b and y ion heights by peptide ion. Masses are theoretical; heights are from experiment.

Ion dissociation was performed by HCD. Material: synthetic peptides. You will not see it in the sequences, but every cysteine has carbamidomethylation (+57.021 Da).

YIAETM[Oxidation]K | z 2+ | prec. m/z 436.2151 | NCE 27
x 595.2756 | intensity 999 | label y5
x 277.1547 | intensity 197 | label b2
x 708.3597 | intensity 153 | label y6
x 395.1959 | intensity 102 | label y3
x 147.1128 | intensity 82 | label y1
x 524.2385 | intensity 71 | label y4
x 294.1482 | intensity 52 | label y2
x 354.6835 | intensity 23 | label y6^2
x 348.1918 | intensity 16 | label b3

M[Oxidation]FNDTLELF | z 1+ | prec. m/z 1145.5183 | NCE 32
x 524.1810 | intensity 999 | label b4
x 295.1111 | intensity 928 | label b2
x 409.1540 | intensity 744 | label b3
x 625.2286 | intensity 714 | label b5
x 738.3127 | intensity 268 | label b6

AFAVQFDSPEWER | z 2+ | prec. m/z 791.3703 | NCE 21
x 290.1499 | intensity 999 | label b3
x 1065.4636 | intensity 858 | label y8
x 1193.5222 | intensity 826 | label y9
x 389.2183 | intensity 596 | label b4
x 918.3952 | intensity 557 | label y7
x 803.3682 | intensity 402 | label y6
x 716.3362 | intensity 393 | label y5
x 517.2769 | intensity 312 | label b5
x 219.1128 | intensity 290 | label b2
x 646.7990 | intensity 258 | label y10^2
x 597.2647 | intensity 209 | label y9^2
x 664.3453 | intensity 203 | label b6
x 682.3175 | intensity 181 | label y11^2
x 1292.5906 | intensity 142 | label y10
x 779.3723 | intensity 130 | label b7
x 490.2408 | intensity 108 | label y3
x 866.4043 | intensity 107 | label b8
x 304.1616 | intensity 107 | label y2
x 175.1190 | intensity 82 | label y1
x 1363.6277 | intensity 80 | label y11
x 755.8517 | intensity 43 | label y12^2
x 1092.4996 | intensity 25 | label b10
x 1278.5790 | intensity 25 | label b11
x 1407.6216 | intensity 23 | label b12
x 402.1878 | intensity 6 | label y6^2
x 963.4570 | intensity 5 | label b9
x 533.2354 | intensity 4 | label y8^2

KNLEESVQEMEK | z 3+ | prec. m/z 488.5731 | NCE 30
x 664.2971 | intensity 999 | label y5
x 701.3464 | intensity 683 | label b6
x 147.1128 | intensity 451 | label y1
x 536.2385 | intensity 448 | label y4
x 614.3144 | intensity 333 | label b5
x 407.1959 | intensity 279 | label y3
x 763.3655 | intensity 211 | label y6
x 485.2718 | intensity 199 | label b4
x 276.1554 | intensity 184 | label y2
x 850.3975 | intensity 119 | label y7
x 243.1396 | intensity 105 | label b4^2
x 356.2292 | intensity 97 | label b3
x 800.4149 | intensity 74 | label b7
x 332.6522 | intensity 27 | label y5^2
x 351.1768 | intensity 21 | label b6^2

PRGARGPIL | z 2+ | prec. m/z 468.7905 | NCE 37
x 683.4199 | intensity 999 | label y7
x 269.6641 | intensity 279 | label b5^2
x 254.1611 | intensity 275 | label b2
x 132.1019 | intensity 243 | label y1
x 420.2641 | intensity 235 | label y8^2
x 403.2432 | intensity 201 | label b8^2
x 382.2197 | intensity 147 | label b4
x 298.1748 | intensity 109 | label b6^2
x 346.7012 | intensity 107 | label b7^2
x 538.3209 | intensity 90 | label b5
x 805.4791 | intensity 70 | label b8
x 692.3951 | intensity 68 | label b7
x 626.3984 | intensity 57 | label y6
x 555.3613 | intensity 46 | label y5
x 342.2387 | intensity 46 | label y3

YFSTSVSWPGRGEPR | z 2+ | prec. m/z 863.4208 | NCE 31
x 272.1717 | intensity 999 | label y2
x 1454.6699 | intensity 360 | label b13
x 175.1190 | intensity 93 | label y1
x 311.1390 | intensity 82 | label b2
x 708.3549 | intensity 70 | label y13^2
x 1041.5225 | intensity 53 | label y9
x 768.4111 | intensity 50 | label y7
x 458.2358 | intensity 44 | label y4
x 781.8892 | intensity 30 | label y14^2
x 614.3151 | intensity 29 | label y11^2
x 398.1711 | intensity 29 | label b3
x 664.8389 | intensity 28 | label y12^2
x 521.2649 | intensity 27 | label y9^2
x 954.4904 | intensity 27 | label y8
x 384.7092 | intensity 16 | label y7^2
x 1268.6058 | intensity 15 | label b11
x 570.7991 | intensity 11 | label y10^2